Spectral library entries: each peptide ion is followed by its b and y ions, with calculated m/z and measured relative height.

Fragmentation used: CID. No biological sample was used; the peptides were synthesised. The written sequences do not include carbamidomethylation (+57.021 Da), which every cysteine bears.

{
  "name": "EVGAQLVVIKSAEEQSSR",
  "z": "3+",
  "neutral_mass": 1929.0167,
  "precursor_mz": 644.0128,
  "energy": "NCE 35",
  "ions": [[229.118,32,"b2"],[239.124,13,"y4++"],[262.151,48,"y2"],[286.140,11,"b3"],[303.646,14,"y5++"],[349.183,68,"y3"],[357.177,33,"b4"],[368.167,23,"y6++"],[403.686,14,"y7++"],[447.202,15,"y8++"],[477.242,78,"y4"],[485.235,17,"b5"],[511.249,221,"y9++"],[519.321,33,"b10++"],[567.791,236,"y10++"],[598.320,28,"b6"],[598.356,28,"b12++"],[606.284,116,"y5"],[617.325,999,"y11++"],[662.877,12,"b13++"],[666.859,400,"y12++"],[697.388,11,"b7"],[723.402,684,"y13++"],[727.398,23,"b14++"],[735.327,274,"y6"],[787.431,450,"y14++"],[791.428,3,"b15++"],[796.456,11,"b8"],[806.364,30,"y7"],[822.949,36,"y15++"],[834.944,13,"b16++"],[851.460,562,"y16++"],[878.460,16,"b17++"],[893.396,85,"y8"],[900.994,18,"y17++"],[909.540,16,"b9"],[1021.491,2,"y9"],[1037.635,1,"b10"],[1453.790,1,"b14"]]
}

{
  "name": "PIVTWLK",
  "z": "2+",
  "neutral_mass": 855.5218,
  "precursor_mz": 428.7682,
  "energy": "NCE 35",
  "ions": [[147.113,20,"y1"],[211.144,229,"b2"],[260.197,16,"y2"],[310.213,55,"b3"],[323.700,2,"y5++"],[380.242,2,"y6++"],[411.260,14,"b4"],[446.276,22,"y3"],[547.324,138,"y4"],[597.340,24,"b5"],[646.392,999,"y5"],[710.424,30,"b6"],[759.476,125,"y6"]]
}

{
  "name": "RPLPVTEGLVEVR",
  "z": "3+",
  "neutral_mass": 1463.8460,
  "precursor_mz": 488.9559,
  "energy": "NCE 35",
  "ions": [[175.119,56,"y1"],[184.126,7,"b3++"],[202.119,3,"y3++"],[232.653,27,"b4++"],[251.653,94,"y4++"],[254.161,52,"b2"],[274.187,201,"y2"],[282.187,12,"b5++"],[308.195,64,"y5++"],[332.711,92,"b6++"],[336.706,92,"y6++"],[367.245,50,"b3"],[397.232,311,"b7++"],[401.227,111,"y7++"],[403.230,619,"y3"],[425.743,416,"b8++"],[451.751,185,"y8++"],[464.298,22,"b4"],[482.285,124,"b9++"],[502.298,999,"y4"],[531.819,643,"b10++"],[549.811,19,"y10++"],[563.366,158,"b5"],[596.340,403,"b11++"],[606.353,52,"y11++"],[615.382,157,"y5"],[645.874,576,"b12++"],[664.414,103,"b6"],[672.404,367,"y6"],[793.457,75,"b7"],[801.446,58,"y7"],[850.478,181,"b8"],[902.494,17,"y8"],[963.562,93,"b9"],[1001.563,1,"y9"],[1062.631,1,"b10"],[1191.673,1,"b11"]]
}

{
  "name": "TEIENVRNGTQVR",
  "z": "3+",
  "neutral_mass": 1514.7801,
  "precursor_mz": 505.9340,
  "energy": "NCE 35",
  "ions": [[175.119,22,"y1"],[231.098,990,"b2"],[252.150,4,"y4++"],[274.187,8,"y2"],[280.661,3,"y5++"],[337.683,7,"y6++"],[344.182,130,"b3"],[402.246,45,"y3"],[415.733,241,"y7++"],[421.722,118,"b7++"],[465.267,154,"y8++"],[473.224,75,"b4"],[478.743,85,"b8++"],[522.289,421,"y9++"],[557.778,29,"b10++"],[560.315,32,"y5"],[586.810,999,"y10++"],[587.267,915,"b5"],[621.807,8,"b11++"],[671.341,32,"b12++"],[674.358,78,"y6"],[686.336,32,"b6"],[707.873,316,"y12++"],[830.459,1,"y7"],[842.437,11,"b7"],[929.528,1,"y8"],[956.480,2,"b8"],[1013.501,3,"b9"],[1043.570,1,"y9"],[1114.549,1,"b10"],[1242.607,1,"b11"]]
}

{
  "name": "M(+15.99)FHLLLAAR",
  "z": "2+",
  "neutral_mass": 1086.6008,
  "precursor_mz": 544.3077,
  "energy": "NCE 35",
  "ions": [[175.119,90,"y1"],[215.642,9,"y4++"],[246.156,54,"y2"],[272.184,1,"y5++"],[273.131,1,"b4++"],[295.111,76,"b2"],[317.193,170,"y3"],[329.673,3,"b5++"],[386.215,6,"b6++"],[397.256,999,"y7++"],[421.733,5,"b7++"],[430.277,331,"y4"],[432.170,277,"b3"],[457.252,11,"b8++"],[470.790,51,"y8++"],[656.445,619,"y6"],[658.338,155,"b5"],[771.422,109,"b6"],[793.504,442,"y7"],[842.459,70,"b7"],[913.496,60,"b8"],[940.573,37,"y8"]]
}

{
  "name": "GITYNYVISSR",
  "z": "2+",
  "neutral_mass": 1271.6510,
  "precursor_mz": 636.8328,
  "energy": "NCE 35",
  "ions": [[262.151,102,"y2"],[272.160,108,"b3"],[349.183,744,"y3"],[419.725,6,"y7++"],[435.224,37,"b4"],[462.267,619,"y4"],[501.256,31,"y8++"],[549.267,91,"b5"],[551.780,999,"y9++"],[561.336,485,"y5"],[608.322,11,"y10++"],[712.330,133,"b6"],[724.399,374,"y6"],[811.398,194,"b7"],[838.442,602,"y7"],[924.483,417,"b8"],[1001.505,370,"y8"],[1011.515,106,"b9"],[1098.547,26,"b10"],[1102.553,343,"y9"]]
}

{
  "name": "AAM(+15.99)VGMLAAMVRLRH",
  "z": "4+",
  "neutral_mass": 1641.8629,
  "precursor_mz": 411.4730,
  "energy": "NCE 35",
  "ions": [[143.081,9,"b2"],[156.077,70,"y1"],[213.135,10,"y3++"],[271.162,5,"y6+++"],[290.117,16,"b3"],[294.841,35,"y7+++"],[312.178,40,"y2"],[318.520,192,"y8+++"],[356.215,280,"y9+++"],[389.185,60,"b4"],[399.895,47,"y10+++"],[406.240,25,"y6++"],[425.262,14,"y3"],[441.758,501,"y7++"],[446.207,100,"b5"],[451.925,22,"y12+++"],[477.277,999,"y8++"],[496.605,30,"b14+++"],[500.937,115,"y13+++"],[524.616,19,"y14+++"],[533.819,376,"y9++"],[577.247,289,"b6"],[581.363,10,"y4"],[599.339,37,"y10++"],[627.850,14,"y11++"],[666.353,18,"b13++"],[677.384,1,"y12++"],[680.431,1,"y5"],[690.331,84,"b7"],[744.404,5,"b14++"],[761.368,7,"b8"],[832.406,1,"b9"],[953.546,1,"y8"]]
}

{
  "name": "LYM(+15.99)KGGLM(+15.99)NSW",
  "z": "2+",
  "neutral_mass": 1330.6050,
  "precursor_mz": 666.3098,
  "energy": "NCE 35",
  "ions": [[205.097,106,"y1"],[277.155,181,"b2"],[292.129,131,"y2"],[333.668,5,"b6++"],[390.210,20,"b7++"],[406.172,109,"y3"],[424.190,233,"b3"],[463.727,31,"b8++"],[520.749,96,"b9++"],[528.236,397,"y9++"],[552.285,165,"b4"],[553.208,279,"y4"],[564.265,999,"b10++"],[609.768,458,"y10++"],[666.292,6,"y5"],[666.328,6,"b6"],[723.313,57,"y6"],[779.412,374,"b7"],[780.334,361,"y7"],[908.429,370,"y8"],[926.447,428,"b8"],[1040.490,254,"b9"],[1055.465,562,"y9"],[1127.522,283,"b10"],[1218.528,24,"y10"]]
}